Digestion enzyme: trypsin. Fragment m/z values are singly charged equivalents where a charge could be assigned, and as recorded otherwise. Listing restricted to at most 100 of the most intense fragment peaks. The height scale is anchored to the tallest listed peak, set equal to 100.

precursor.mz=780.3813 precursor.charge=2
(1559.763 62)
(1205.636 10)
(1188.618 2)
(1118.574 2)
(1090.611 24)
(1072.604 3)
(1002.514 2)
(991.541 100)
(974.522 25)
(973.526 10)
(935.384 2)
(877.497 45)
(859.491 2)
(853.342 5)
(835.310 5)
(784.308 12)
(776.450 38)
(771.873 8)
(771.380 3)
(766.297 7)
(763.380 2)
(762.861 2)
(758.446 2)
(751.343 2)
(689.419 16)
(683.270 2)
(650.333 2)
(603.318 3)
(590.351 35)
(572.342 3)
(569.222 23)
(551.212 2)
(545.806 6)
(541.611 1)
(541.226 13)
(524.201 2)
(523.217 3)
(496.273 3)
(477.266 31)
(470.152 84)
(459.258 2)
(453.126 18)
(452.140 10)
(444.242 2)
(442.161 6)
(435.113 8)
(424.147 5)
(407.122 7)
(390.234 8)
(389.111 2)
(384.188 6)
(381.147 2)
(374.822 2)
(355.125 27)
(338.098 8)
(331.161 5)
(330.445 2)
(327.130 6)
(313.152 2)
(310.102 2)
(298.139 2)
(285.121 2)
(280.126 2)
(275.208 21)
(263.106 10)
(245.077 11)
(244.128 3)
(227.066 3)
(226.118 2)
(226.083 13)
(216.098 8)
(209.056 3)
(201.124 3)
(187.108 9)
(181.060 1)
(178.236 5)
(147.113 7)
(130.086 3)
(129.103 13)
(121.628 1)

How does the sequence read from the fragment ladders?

Taking the precursor at m/z 780.3813 with its charge of 2+, we get a neutral mass of 1558.748 Da.

y ions, from the C-terminus, starting at water plus a proton (19.018):
y1 147.113: +128.095 = K
y2 275.208: +128.095 = K
y3 390.234: +115.026 = D
y4 477.266: +87.032 = S
y5 590.351: +113.085 = L/I
y6 689.419: +99.068 = V
y7 776.450: +87.031 = S
y8 877.497: +101.047 = T
y9 991.541: +114.044 = N
y10 1090.611: +99.070 = V
y11 1205.636: +115.025 = D
Whole peptide (MH+) minus the last y ion: 354.12 = a stretch that the mass alone does not identify

b series (read from the N-terminus; start 1.007, a proton):
b? 226.083: +225.076 = a stretch that the mass alone does not identify
b? 355.125: +129.042 = E
b? 470.152: +115.027 = D
b? 569.222: +99.070 = V
b? 683.270: +114.048 = N
b? 784.308: +101.038 = T

Sequence with mass gaps: [225.076]EDVNTSVLSDKK. Read L as L or I.

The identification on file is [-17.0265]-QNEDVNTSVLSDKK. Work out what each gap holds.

The gap of 225.076 is [-17.0265]-QN, calculated 225.075.
Whole peptide: calculated 1558.747 Da, measured 1558.748.

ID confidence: confident, 99%
Fragment ions:
129.103: y1-H2O
130.086: y1-NH3
147.113: y1
187.108: internal-SV
201.124: internal-LS
209.056: b2-NH3
216.098: internal-NT
226.083: b2
227.066: internal-ED-H2O
244.128: internal-DK
245.077: internal-ED
275.208: y2
313.152: internal-SDK-H2O
327.130: a3
331.161: internal-SDK
338.098: b3-NH3
355.125: b3
390.234: y3
444.242: internal-LSDK
452.140: b4-H2O
453.126: b4-NH3
459.258: y4-H2O
470.152: b4
477.266: y4
496.273: y9 2+
541.226: a5
545.806: y10 2+
551.212: b5-H2O
569.222: b5
572.342: y5-H2O
590.351: y5
603.318: y11 2+
683.270: b6
689.419: y6
758.446: y7-H2O
766.297: b7-H2O
771.380: parent-H2O 2+
771.873: parent-NH3 2+
776.450: y7
784.308: b7
859.491: y8-H2O
877.497: y8
973.526: y9-H2O
974.522: y9-NH3
991.541: y9
1072.604: y10-H2O
1090.611: y10
1188.618: y11-NH3
1205.636: y11
1559.763: parent